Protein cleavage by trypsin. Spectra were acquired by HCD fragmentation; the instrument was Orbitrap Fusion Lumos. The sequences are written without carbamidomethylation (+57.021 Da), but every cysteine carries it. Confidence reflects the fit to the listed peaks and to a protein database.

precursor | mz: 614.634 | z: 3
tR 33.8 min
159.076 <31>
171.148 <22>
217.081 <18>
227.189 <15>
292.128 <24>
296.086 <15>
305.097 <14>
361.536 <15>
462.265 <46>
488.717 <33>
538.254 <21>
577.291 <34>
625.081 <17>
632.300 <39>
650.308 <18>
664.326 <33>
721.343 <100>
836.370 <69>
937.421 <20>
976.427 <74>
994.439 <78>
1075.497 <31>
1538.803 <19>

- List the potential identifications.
  1. SAYQTVVVGTDGSDSSLR (prob. 99%)

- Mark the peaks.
  b2+	159.076
internal TD	217.081
internal YQ	292.128
y4+	462.265
y10-H2O++	488.717
y11-H2O++	538.254
y5+	577.291
b6-H2O+	632.300
b6+	650.308
y6+	664.326
y7+	721.343
y8+	836.370
y9+	937.421
y10-H2O+	976.427
y10+	994.439
y11-H2O+	1075.497

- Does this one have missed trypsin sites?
  No missed sites.